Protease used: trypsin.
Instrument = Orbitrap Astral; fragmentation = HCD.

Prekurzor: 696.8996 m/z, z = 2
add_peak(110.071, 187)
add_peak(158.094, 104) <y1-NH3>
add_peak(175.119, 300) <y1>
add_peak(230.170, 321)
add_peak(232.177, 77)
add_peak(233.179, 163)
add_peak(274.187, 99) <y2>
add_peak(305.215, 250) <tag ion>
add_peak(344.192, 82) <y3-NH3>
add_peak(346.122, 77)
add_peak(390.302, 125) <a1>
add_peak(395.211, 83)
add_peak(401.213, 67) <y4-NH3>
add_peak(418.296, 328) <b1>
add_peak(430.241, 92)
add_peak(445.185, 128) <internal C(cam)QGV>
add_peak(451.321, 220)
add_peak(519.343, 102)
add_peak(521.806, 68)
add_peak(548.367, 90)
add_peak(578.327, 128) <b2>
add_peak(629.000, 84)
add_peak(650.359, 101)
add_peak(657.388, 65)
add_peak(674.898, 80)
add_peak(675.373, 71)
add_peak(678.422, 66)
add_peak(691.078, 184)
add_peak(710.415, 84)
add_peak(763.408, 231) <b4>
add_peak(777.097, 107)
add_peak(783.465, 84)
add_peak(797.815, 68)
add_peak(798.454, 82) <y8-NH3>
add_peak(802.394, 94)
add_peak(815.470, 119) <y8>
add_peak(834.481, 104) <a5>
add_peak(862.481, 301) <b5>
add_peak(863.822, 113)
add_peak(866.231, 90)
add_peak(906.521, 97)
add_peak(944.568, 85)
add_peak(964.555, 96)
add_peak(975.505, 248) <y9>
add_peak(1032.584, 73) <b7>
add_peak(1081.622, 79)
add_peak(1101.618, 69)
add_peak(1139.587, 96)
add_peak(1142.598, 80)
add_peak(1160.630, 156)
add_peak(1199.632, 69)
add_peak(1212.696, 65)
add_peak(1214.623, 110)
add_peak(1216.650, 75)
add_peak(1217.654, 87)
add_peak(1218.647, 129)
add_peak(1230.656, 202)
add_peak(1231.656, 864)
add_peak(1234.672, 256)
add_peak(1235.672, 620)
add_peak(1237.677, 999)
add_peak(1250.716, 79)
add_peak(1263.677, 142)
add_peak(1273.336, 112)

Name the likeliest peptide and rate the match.
(tmtpro)-LC(cam)QGVLGSVR, probability 99%

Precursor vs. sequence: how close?
Against the calculated m/z of 696.9013, the error is -2.4 ppm.